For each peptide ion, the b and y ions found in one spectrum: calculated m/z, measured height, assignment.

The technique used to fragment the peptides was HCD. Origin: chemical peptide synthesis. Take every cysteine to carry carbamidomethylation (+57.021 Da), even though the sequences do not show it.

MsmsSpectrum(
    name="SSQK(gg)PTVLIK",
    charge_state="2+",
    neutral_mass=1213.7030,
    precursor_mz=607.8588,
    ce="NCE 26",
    mzs=[147.113, 175.071, 260.197, 303.130, 373.281, 456.797, 472.349, 478.264, 520.827, 545.268, 564.343, 573.397, 670.450, 842.437, 912.588, 955.521, 1040.646, 1068.605],
    intensities=[17, 4, 10, 3, 11, 4, 2, 3, 29, 37, 15, 2, 100, 6, 32, 10, 4, 11],
    ion=["y1", "b2", "y2", "b3", "y3", "y7^2", "y4", "b8^2", "y8^2", "b4", "y9^2", "y5", "y6", "b7", "y7", "b8", "y8", "b9"]
)

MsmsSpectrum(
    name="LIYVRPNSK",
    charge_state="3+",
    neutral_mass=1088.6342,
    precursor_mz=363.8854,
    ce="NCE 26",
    mzs=[147.113, 227.175, 234.145, 301.174, 350.709, 432.240, 445.241, 488.782, 601.342, 700.410, 863.473],
    intensities=[6, 6, 4, 1, 8, 100, 6, 27, 13, 16, 10],
    ion=["y1", "b2", "y2", "y5^2", "y6^2", "y7^2", "y4", "y8^2", "y5", "y6", "y7"]
)

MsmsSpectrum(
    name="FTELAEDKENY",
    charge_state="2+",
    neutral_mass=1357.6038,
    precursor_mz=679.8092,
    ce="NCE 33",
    mzs=[182.081, 249.123, 296.124, 378.166, 491.250, 553.262, 562.287, 589.272, 668.289, 691.330, 797.331, 806.357, 868.368, 934.452, 981.452, 1063.494, 1110.495, 1177.537, 1211.543],
    intensities=[37, 76, 15, 58, 13, 37, 6, 3, 54, 3, 63, 3, 100, 3, 42, 13, 31, 9, 12],
    ion=["y1", "b2", "y2", "b3", "b4", "y4", "b5", "b10^2", "y5", "b6", "y6", "b7", "y7", "b8", "y8", "b9", "y9", "b10", "y10"]
)

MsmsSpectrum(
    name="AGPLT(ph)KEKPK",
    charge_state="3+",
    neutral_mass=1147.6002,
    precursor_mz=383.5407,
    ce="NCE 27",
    mzs=[129.066, 147.113, 226.119, 244.166, 372.261, 501.303, 510.778, 539.289, 629.398],
    intensities=[72, 16, 11, 50, 18, 11, 100, 80, 17],
    ion=["b2", "y1", "b3", "y2", "y3", "y4", "y8^2", "y9^2", "y5"]
)

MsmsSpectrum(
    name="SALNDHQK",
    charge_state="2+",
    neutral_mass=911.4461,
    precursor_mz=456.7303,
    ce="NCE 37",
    mzs=[147.113, 159.076, 275.171, 321.154, 377.696, 412.230, 501.230, 527.257, 641.300, 754.384, 825.421],
    intensities=[30, 89, 28, 5, 15, 66, 3, 28, 100, 53, 7],
    ion=["y1", "b2", "y2", "y5^2", "y6^2", "y3", "b5", "y4", "y5", "y6", "y7"]
)

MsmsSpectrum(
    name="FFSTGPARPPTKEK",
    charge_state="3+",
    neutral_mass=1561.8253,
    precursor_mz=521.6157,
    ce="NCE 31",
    mzs=[147.113, 276.155, 295.144, 382.176, 512.301, 540.812, 591.336, 634.852, 699.404, 708.386, 1080.616],
    intensities=[3, 3, 10, 2, 8, 16, 15, 100, 8, 20, 2],
    ion=["y1", "y2", "b2", "b3", "y9^2", "y10^2", "y11^2", "y12^2", "y6", "y13^2", "y10"]
)

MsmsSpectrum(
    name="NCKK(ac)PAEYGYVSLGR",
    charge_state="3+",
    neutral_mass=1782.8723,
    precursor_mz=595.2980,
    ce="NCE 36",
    mzs=[175.119, 232.140, 275.081, 287.144, 335.671, 345.224, 371.189, 403.176, 432.257, 435.711, 517.242, 531.325, 573.281, 670.334, 694.388, 741.371, 751.410, 755.407, 870.414, 914.473, 1043.516, 1090.499, 1114.553, 1211.605],
    intensities=[16, 8, 10, 1, 5, 12, 7, 9, 82, 1, 2, 71, 29, 1, 32, 4, 100, 1, 6, 47, 20, 4, 4, 16],
    ion=["y1", "y2", "b2", "b4^2", "b5^2", "y3", "b6^2", "b3", "y4", "b7^2", "b8^2", "y5", "b4", "b5", "y6", "b6", "y7", "y13^2", "b7", "y8", "y9", "b9", "y10", "y11"]
)

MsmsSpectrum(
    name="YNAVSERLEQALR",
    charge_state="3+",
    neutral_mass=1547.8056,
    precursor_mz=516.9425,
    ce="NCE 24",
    mzs=[278.114, 349.151, 359.240, 443.267, 448.219, 487.299, 507.788, 551.304, 600.838, 636.357, 693.378],
    intensities=[24, 11, 1, 2, 2, 2, 4, 78, 41, 100, 41],
    ion=["b2", "b3", "y3", "y7^2", "b4", "y4", "y8^2", "y9^2", "y10^2", "y11^2", "y12^2"]
)

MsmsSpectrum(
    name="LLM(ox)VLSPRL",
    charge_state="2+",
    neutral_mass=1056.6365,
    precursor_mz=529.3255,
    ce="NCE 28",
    mzs=[132.102, 227.175, 374.211, 385.256, 416.241, 463.778, 472.288, 472.784, 473.279, 585.372, 586.363, 684.440, 831.476, 944.560],
    intensities=[6, 29, 40, 16, 48, 3, 66, 23, 39, 100, 24, 88, 93, 7],
    ion=["y1", "b2", "b3", "y3", "y7^2", "b8^2", "y4", "y8^2", "b4", "y5", "b5", "y6", "y7", "y8"]
)

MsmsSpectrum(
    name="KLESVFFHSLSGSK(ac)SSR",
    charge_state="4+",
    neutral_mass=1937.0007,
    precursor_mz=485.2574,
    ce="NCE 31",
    mzs=[175.095, 175.119, 242.186, 260.148, 262.151, 303.664, 349.183, 371.229, 458.261, 494.766, 519.289, 538.282, 544.278, 557.329, 594.824, 606.321, 638.340, 663.342, 666.851, 704.398, 710.367, 750.374, 851.466, 950.490, 988.525, 1075.557],
    intensities=[1, 11, 4, 12, 19, 3, 100, 3, 3, 10, 19, 17, 2, 5, 4, 4, 5, 3, 8, 4, 12, 1, 8, 1, 3, 2],
    ion=["y3^2", "y1", "b2", "y4^2", "y2", "y5^2", "y3", "b3", "b4", "b8^2", "y4", "b9^2", "y10^2", "b5", "b10^2", "y5", "b11^2", "y6", "b12^2", "b6", "b13^2", "y7", "b7", "y9", "b8", "b9"]
)

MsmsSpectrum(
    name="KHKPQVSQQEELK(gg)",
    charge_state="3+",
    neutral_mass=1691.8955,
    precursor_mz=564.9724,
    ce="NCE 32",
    mzs=[261.156, 266.161, 310.187, 359.722, 374.240, 394.256, 403.238, 467.267, 531.296, 595.817, 619.367, 632.325, 660.339, 714.378, 716.881, 718.436, 760.384, 782.908, 933.526, 975.474, 1061.585, 1299.654, 1319.670],
    intensities=[100, 49, 4, 19, 32, 15, 15, 17, 20, 34, 3, 4, 93, 4, 69, 15, 3, 22, 9, 6, 4, 6, 4],
    ion=["y1", "b2", "b5^2", "b6^2", "y2", "b3", "b7^2", "b8^2", "b9^2", "b10^2", "b5", "y4", "b11^2", "y11^2", "b12^2", "b6", "y5", "y12^2", "b8", "y7", "b9", "y10", "b11"]
)

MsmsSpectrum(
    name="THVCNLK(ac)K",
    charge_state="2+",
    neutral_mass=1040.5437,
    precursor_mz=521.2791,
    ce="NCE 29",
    mzs=[147.113, 239.114, 317.218, 338.182, 430.302, 470.755, 544.345, 612.256, 704.376, 725.340, 803.444, 895.445],
    intensities=[34, 94, 30, 26, 5, 53, 10, 9, 49, 14, 100, 14],
    ion=["y1", "b2", "y2", "b3", "y3", "y7^2", "y4", "b5", "y5", "b6", "y6", "b7"]
)